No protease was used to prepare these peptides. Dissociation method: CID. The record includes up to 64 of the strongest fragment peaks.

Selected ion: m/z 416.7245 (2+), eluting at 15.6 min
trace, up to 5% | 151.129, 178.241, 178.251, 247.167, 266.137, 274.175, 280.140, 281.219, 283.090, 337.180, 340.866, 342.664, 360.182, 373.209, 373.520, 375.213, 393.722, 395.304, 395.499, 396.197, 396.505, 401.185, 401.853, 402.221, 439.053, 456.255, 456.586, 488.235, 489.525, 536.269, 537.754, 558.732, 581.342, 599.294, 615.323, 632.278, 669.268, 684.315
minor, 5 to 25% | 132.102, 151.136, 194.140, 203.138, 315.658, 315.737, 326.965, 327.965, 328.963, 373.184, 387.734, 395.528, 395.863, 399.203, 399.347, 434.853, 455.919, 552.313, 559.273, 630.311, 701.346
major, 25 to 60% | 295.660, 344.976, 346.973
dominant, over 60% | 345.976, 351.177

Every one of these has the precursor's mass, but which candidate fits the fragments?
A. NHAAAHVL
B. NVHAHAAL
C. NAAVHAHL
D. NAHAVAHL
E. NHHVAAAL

Pick E, NHHVAAAL. Matching the b and y ions to the spectrum gives 4 for A, 9 for B, 3 for C, 3 for D and 11 for E.

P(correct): 99%
Annotated peaks: y1 (132.102) | y2 (203.138) | y3 (274.175) | b5(2+) (280.140) | b6(2+) (315.658) | b7-NH3(2+) (342.664) | b7(2+) (351.177) | b4 (488.235) | b5 (559.273) | y6 (581.342) | b6 (630.311) | b7-NH3 (684.315) | b7 (701.346)